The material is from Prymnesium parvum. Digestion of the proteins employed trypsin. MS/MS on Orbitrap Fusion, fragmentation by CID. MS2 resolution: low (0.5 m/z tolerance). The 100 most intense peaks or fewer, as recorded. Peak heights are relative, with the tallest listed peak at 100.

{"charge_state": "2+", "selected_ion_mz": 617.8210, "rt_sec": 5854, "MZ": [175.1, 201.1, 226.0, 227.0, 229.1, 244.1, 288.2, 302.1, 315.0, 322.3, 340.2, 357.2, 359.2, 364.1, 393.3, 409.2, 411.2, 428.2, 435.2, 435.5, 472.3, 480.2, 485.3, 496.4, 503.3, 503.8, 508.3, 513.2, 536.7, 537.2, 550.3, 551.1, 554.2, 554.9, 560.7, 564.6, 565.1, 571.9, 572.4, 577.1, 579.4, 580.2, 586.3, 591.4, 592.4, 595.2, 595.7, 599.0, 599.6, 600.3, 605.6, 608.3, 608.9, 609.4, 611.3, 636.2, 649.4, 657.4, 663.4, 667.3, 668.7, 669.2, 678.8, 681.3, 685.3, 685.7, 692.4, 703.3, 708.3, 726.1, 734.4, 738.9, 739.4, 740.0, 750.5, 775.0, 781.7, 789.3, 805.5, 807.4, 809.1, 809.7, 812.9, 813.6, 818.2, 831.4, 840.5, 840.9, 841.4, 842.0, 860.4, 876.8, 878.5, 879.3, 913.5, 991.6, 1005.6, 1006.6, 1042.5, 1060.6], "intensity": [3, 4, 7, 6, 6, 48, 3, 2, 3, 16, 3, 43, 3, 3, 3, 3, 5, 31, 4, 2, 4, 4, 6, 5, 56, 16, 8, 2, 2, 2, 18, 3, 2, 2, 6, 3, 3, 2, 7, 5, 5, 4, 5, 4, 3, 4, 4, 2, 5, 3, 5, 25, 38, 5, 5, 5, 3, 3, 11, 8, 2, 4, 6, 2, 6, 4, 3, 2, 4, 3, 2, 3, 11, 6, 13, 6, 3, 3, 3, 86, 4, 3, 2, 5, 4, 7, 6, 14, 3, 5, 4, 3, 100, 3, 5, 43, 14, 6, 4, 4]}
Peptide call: DQIAGSLDLFR (confidence 0.99)
Modified residues: none
Chemical formula: C54H87N15O18
Calculated mass: 1233.6354 Da
Precursor mass error: -6.4 ppm
Matched intensity: 54%
Bonds covered: 8 of 10
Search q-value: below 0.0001
Protein match: Uncharacterized protein (AB1Y20_020049, A0AB34JSK0)
Position in protein: 106-116
Organism: Prymnesium parvum
Observed mass: 1233.627 Da
Residues whose order the peaks leave open: D1-Q2, D8-L9
Fragment annotation: y1 at 175.1; b2-H2O at 226.0; b2 at 244.1; y2 at 322.3; b3-NH3 at 340.2; b3 at 357.2; b4-NH3 at 411.2; b4 at 428.2; b5 at 485.3; y4 at 550.3; b6 at 572.4; precursor-H2O²⁺ at 608.9; y5 at 663.4; b7-H2O at 667.3; y6 at 750.5; y7 at 807.4; y8 at 878.5; b9 at 913.5; y9 at 991.6; b10 at 1060.6